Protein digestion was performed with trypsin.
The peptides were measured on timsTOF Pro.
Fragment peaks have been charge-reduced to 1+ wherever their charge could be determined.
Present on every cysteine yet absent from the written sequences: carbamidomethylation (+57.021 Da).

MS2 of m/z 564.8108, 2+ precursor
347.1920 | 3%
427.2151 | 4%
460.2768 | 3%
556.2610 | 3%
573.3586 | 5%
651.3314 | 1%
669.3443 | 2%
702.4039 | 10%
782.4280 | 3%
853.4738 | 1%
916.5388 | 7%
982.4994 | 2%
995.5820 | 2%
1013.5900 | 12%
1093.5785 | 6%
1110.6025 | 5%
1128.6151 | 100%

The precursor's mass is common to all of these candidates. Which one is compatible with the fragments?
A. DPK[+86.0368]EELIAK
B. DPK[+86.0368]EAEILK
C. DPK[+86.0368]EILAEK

It's C: DPK[+86.0368]EILAEK.

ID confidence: very likely
Assigned peaks: 347.1920 -> y3, 460.2768 -> y4, 573.3586 -> y5, 702.4039 -> y6, 916.5388 -> y7, 1013.5900 -> y8, 427.2151 -> b3, 556.2610 -> b4, 669.3443 -> b5, 782.4280 -> b6, 853.4738 -> b7, 982.4994 -> b8, 995.5820 -> y8-H2O, 651.3314 -> b5-H2O, 1128.6151 -> prec